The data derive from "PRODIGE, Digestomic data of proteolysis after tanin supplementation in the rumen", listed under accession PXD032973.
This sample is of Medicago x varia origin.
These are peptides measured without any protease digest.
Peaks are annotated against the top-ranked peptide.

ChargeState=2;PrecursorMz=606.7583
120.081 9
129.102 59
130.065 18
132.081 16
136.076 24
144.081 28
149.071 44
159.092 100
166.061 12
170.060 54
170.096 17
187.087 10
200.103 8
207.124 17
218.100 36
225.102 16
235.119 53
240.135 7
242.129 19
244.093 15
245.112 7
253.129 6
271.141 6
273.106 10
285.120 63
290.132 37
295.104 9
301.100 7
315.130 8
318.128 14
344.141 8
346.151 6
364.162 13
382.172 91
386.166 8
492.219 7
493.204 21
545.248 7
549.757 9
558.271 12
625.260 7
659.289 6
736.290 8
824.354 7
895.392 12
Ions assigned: 285.120 = y2 +HE, 382.172 = y3 +P, 625.260 = y5 +DQ, 824.354 = y7 +AQ, 895.392 = y8 +A, 318.128 = b2 +WM, 364.162 = y3-H2O, 492.219 = y4-H2O, 493.204 = y4-NH3, 736.290 = y6-NH3, 290.132 = a2, 200.103 = internal-AQ, 207.124 = internal-PH-CO, 235.119 = internal-PH, 244.093 = internal-QD, 271.141 = internal-AAQ, 315.130 = internal-AQD, 386.166 = internal-AAQD, 159.092 = immonium W
Candidates:
1. WMAAQDQPHE | secure
Mods: none
Precursor error: -0.7 ppm
Backbone bonds with an ion: 5 of 9
Order not fixed by the main ion series: W1-M2, A4-Q5, D6-Q7, H9-E10